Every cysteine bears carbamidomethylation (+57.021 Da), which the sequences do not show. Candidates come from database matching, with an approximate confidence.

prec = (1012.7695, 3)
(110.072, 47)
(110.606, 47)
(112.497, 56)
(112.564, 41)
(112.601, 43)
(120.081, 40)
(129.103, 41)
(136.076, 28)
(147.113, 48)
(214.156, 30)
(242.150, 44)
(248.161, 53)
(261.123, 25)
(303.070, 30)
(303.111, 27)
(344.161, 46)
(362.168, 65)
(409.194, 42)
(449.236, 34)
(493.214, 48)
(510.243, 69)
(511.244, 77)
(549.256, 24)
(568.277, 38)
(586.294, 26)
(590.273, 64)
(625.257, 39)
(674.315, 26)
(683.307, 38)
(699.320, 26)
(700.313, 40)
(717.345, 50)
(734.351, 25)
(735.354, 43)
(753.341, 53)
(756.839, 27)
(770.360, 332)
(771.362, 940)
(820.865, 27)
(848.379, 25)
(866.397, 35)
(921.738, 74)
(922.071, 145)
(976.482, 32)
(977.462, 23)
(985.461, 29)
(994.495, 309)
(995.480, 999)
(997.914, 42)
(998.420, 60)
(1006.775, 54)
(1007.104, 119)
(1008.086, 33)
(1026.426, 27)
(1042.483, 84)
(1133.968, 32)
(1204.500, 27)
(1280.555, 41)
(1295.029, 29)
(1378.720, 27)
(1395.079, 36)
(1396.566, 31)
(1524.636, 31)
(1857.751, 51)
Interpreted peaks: 147.113 is y1 | 248.161 is y2 | 449.236 is y4 | 770.360 is y7 | 985.461 is y9 | 1042.483 is y10 | 590.273 is y11++ | 683.307 is y13++ | 756.839 is y14++ | 820.865 is y16++ | 921.738 is y25+++ | 1396.566 is b12 | 1524.636 is b14 | 1857.751 is b17 | 997.914 is b18++ | 1026.426 is b19++ | 1133.968 is b21++ | 1395.079 is b26++ | 129.103 is y1-H2O | 753.341 is y7-NH3 | 998.420 is y19-H2O++ | 625.257 is b11-H2O++ | 1204.500 is b23-NH3++ | 1006.775 is parent-H2O+++ | 1007.104 is parent-NH3+++ | 110.072 is immonium H | 120.081 is immonium F | 136.076 is immonium Y | 922.071 is y25+++ 13C
Potential peptides:
1. SAN[+0.9840]GFPYREDEEGAFGEHGSQGTYSNTK (low)
Measured neutral mass: 3035.287 Da

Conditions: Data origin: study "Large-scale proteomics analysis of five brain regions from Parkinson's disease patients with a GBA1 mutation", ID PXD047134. Sample organism: Homo sapiens. Proteins were cut into peptides with trypsin. Fragmentation: HCD; instrument: Q Exactive HF.